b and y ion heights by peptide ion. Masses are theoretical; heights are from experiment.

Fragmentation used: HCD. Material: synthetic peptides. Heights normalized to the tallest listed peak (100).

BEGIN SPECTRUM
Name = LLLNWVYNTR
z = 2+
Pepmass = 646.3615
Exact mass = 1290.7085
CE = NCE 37
* 175.119 = 15 [y1]
* 227.175 = 76 [b2]
* 276.167 = 8 [y2]
* 340.259 = 5 [b3]
* 390.210 = 12 [y3]
* 454.302 = 2 [b4]
* 553.273 = 79 [y4]
* 640.382 = 1 [b5]
* 652.341 = 77 [y5]
* 838.421 = 71 [y6]
* 952.464 = 100 [y7]
* 1065.548 = 76 [y8]
* 1178.632 = 9 [y9]
END SPECTRUM

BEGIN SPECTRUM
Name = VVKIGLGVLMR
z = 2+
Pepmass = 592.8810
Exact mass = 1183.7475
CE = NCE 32
* 175.119 = 19 [y1]
* 199.144 = 10 [b2]
* 327.239 = 10 [b3]
* 440.323 = 24 [b4]
* 493.813 = 71 [y9++]
* 497.345 = 5 [b5]
* 543.347 = 12 [y10++]
* 575.333 = 22 [y5]
* 688.417 = 8 [y6]
* 745.439 = 100 [y7]
* 858.523 = 74 [y8]
* 986.618 = 33 [y9]
END SPECTRUM

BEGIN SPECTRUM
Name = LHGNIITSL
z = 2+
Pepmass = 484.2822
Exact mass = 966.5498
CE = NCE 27
* 110.071 = 1 [imm(H)]
* 132.102 = 34 [y1]
* 219.134 = 100 [y2]
* 251.150 = 13 [b2]
* 308.172 = 2 [b3]
* 320.182 = 31 [y3]
* 324.695 = 10 [b6++]
* 375.219 = 15 [b7++]
* 418.735 = 3 [b8++]
* 422.215 = 14 [b4]
* 433.266 = 3 [y4]
* 535.299 = 85 [b5]
* 648.383 = 85 [b6]
* 749.430 = 47 [b7]
* 836.462 = 20 [b8]
* 854.473 = 1 [y8]
END SPECTRUM

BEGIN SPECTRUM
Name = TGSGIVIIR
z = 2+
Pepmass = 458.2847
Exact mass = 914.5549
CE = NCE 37
* 159.076 = 55 [b2]
* 175.119 = 41 [y1]
* 246.108 = 7 [b3]
* 250.681 = 1 [y4++]
* 288.203 = 18 [y2]
* 303.130 = 8 [b4]
* 307.223 = 1 [y5++]
* 401.287 = 45 [y3]
* 416.214 = 2 [b5]
* 500.355 = 100 [y4]
* 515.282 = 1 [b6]
* 613.440 = 16 [y5]
* 670.461 = 33 [y6]
* 757.493 = 32 [y7]
* 814.515 = 22 [y8]
END SPECTRUM

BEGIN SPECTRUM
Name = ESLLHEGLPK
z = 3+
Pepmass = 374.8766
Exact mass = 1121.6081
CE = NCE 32
* 147.113 = 45 [y1]
* 217.082 = 3 [b2]
* 244.166 = 95 [y2]
* 340.690 = 100 [y6++]
* 397.232 = 51 [y7++]
* 414.271 = 19 [y4]
* 453.774 = 7 [y8++]
* 497.290 = 5 [y9++]
* 543.314 = 35 [y5]
* 680.373 = 33 [y6]
* 793.457 = 8 [y7]
END SPECTRUM

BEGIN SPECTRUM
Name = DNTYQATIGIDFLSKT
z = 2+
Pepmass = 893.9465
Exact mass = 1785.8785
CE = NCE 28
* 230.077 = 51 [b2]
* 248.160 = 22 [y2]
* 331.125 = 80 [b3]
* 335.193 = 38 [y3]
* 448.277 = 21 [y4]
* 494.188 = 15 [b4]
* 595.345 = 22 [y5]
* 622.247 = 14 [b5]
* 693.284 = 20 [b6]
* 710.372 = 39 [y6]
* 728.888 = 2 [y13++]
* 779.412 = 3 [y14++]
* 794.332 = 8 [b7]
* 823.456 = 12 [y7]
* 834.417 = 2 [b15++]
* 880.477 = 100 [y8]
* 907.416 = 4 [b8]
* 964.437 = 5 [b9]
* 993.562 = 34 [y9]
* 1094.609 = 61 [y10]
* 1165.646 = 73 [y11]
* 1293.705 = 43 [y12]
* 1456.768 = 16 [y13]
* 1557.816 = 2 [y14]
END SPECTRUM

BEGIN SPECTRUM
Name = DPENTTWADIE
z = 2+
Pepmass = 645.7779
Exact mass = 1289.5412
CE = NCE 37
* 148.060 = 100 [y1]
* 213.087 = 14 [b2]
* 261.145 = 23 [y2]
* 342.130 = 19 [b3]
* 456.173 = 17 [b4]
* 557.220 = 21 [b5]
* 658.268 = 13 [b6]
* 1030.411 = 8 [b9]
END SPECTRUM

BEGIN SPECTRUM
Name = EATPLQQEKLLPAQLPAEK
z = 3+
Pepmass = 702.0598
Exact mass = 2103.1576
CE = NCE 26
* 147.113 = 1 [y1]
* 201.087 = 7 [b2]
* 302.135 = 6 [b3]
* 427.243 = 44 [y8++]
* 444.245 = 14 [y4]
* 483.785 = 5 [y9++]
* 513.267 = 2 [b9++]
* 557.329 = 3 [y5]
* 569.809 = 7 [b10++]
* 626.351 = 4 [b11++]
* 668.895 = 1 [y12++]
* 685.388 = 5 [y6]
* 732.925 = 3 [y13++]
* 756.425 = 5 [y7]
* 796.954 = 6 [y14++]
* 853.478 = 100 [y8]
* 897.431 = 1 [b8]
* 902.022 = 46 [y16++]
* 952.546 = 11 [y17++]
* 966.562 = 5 [y9]
* 1025.526 = 1 [b9]
* 1079.646 = 2 [y10]
* 1138.610 = 5 [b10]
* 1251.694 = 5 [b11]
END SPECTRUM

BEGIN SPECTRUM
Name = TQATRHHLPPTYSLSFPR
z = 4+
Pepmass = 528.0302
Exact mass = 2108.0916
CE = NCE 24
* 175.119 = 3 [y1]
* 210.124 = 1 [y3++]
* 230.114 = 2 [b2]
* 253.640 = 3 [y4++]
* 272.172 = 15 [y2]
* 310.182 = 7 [y5++]
* 348.190 = 3 [b9+++]
* 353.698 = 2 [y6++]
* 414.223 = 3 [b11+++]
* 416.712 = 2 [b7++]
* 419.240 = 24 [y3]
* 435.229 = 5 [y7++]
* 473.254 = 7 [b8++]
* 497.588 = 13 [b13+++]
* 506.272 = 100 [y4]
* 521.781 = 5 [b9++]
* 558.299 = 4 [b5]
* 564.294 = 7 [b15+++]
* 582.806 = 2 [y10++]
* 619.356 = 22 [y5]
* 620.831 = 34 [b11++]
* 627.336 = 2 [y16+++]
* 695.358 = 2 [b6]
* 702.363 = 33 [b12++]
* 706.388 = 20 [y6]
* 745.879 = 29 [b13++]
* 802.421 = 8 [b14++]
* 869.452 = 2 [y7]
* 945.501 = 13 [b8]
END SPECTRUM

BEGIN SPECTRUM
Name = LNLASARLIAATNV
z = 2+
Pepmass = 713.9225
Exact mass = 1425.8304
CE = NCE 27
* 118.086 = 3 [y1]
* 228.134 = 88 [b2]
* 232.129 = 78 [y2]
* 333.177 = 51 [y3]
* 341.218 = 41 [b3]
* 404.214 = 19 [y4]
* 412.255 = 14 [b4]
* 420.259 = 5 [b8++]
* 475.251 = 23 [y5]
* 476.801 = 7 [b9++]
* 499.287 = 4 [b5]
* 512.319 = 20 [b10++]
* 547.838 = 20 [b11++]
* 570.325 = 3 [b6]
* 588.335 = 5 [y6]
* 598.362 = 16 [b12++]
* 655.383 = 6 [b13++]
* 726.426 = 9 [b7]
* 839.510 = 19 [b8]
* 857.520 = 5 [y8]
* 928.557 = 9 [y9]
* 952.594 = 100 [b9]
* 1015.589 = 33 [y10]
* 1023.631 = 63 [b10]
* 1086.627 = 30 [y11]
* 1094.668 = 73 [b11]
* 1195.716 = 48 [b12]
* 1199.711 = 17 [y12]
* 1309.759 = 6 [b13]
* 1313.754 = 2 [y13]
END SPECTRUM

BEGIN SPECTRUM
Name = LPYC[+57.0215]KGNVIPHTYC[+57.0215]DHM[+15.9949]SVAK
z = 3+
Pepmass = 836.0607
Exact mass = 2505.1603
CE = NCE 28
* 147.113 = 16 [y1]
* 211.144 = 16 [b2]
* 218.150 = 21 [y2]
* 466.737 = 19 [b8++]
* 523.279 = 13 [b9++]
* 614.260 = 26 [y10++]
* 640.334 = 29 [b11++]
* 662.333 = 19 [b5]
* 688.345 = 24 [y6]
* 731.316 = 100 [y12++]
* 803.372 = 26 [y7]
* 922.925 = 21 [y16++]
* 932.466 = 50 [b8]
* 986.972 = 19 [y17++]
* 1045.550 = 74 [b9]
* 1066.987 = 21 [y18++]
* 1126.466 = 21 [y9]
* 1148.519 = 26 [y19++]
* 1197.045 = 13 [y20++]
* 1227.513 = 33 [y10]
* 1461.625 = 37 [y12]
END SPECTRUM

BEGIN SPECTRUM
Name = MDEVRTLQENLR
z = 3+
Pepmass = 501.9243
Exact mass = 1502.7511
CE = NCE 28
* 175.119 = 2 [y1]
* 247.075 = 6 [b2]
* 288.203 = 1 [y2]
* 316.147 = 1 [b5++]
* 330.177 = 1 [y5++]
* 366.671 = 1 [b6++]
* 376.117 = 2 [b3]
* 402.246 = 2 [y3]
* 423.213 = 1 [b7++]
* 487.242 = 1 [b8++]
* 515.294 = 6 [y8++]
* 531.289 = 5 [y4]
* 551.763 = 1 [b9++]
* 564.828 = 17 [y9++]
* 629.349 = 44 [y10++]
* 631.287 = 1 [b5]
* 659.347 = 5 [y5]
* 686.863 = 100 [y11++]
* 732.334 = 1 [b6]
* 772.431 = 1 [y6]
* 845.419 = 1 [b7]
* 873.479 = 1 [y7]
* 973.477 = 1 [b8]
END SPECTRUM

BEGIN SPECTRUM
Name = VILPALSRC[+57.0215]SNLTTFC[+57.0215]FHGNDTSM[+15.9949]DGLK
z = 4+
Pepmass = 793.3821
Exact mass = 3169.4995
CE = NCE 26
* 147.113 = 4 [y1]
* 213.160 = 56 [b2]
* 317.218 = 7 [y3]
* 326.244 = 12 [b3]
* 432.245 = 1 [y4]
* 595.759 = 2 [y11++]
* 767.360 = 2 [y7]
* 822.843 = 2 [y14++]
* 855.370 = 4 [y22+++]
* 873.367 = 7 [y15++]
* 893.065 = 5 [y23+++]
* 916.744 = 9 [y24+++]
* 923.890 = 8 [y16++]
* 949.095 = 100 [y25+++]
* 986.790 = 32 [y26+++]
* 996.430 = 2 [y9]
* 1053.452 = 7 [y10]
END SPECTRUM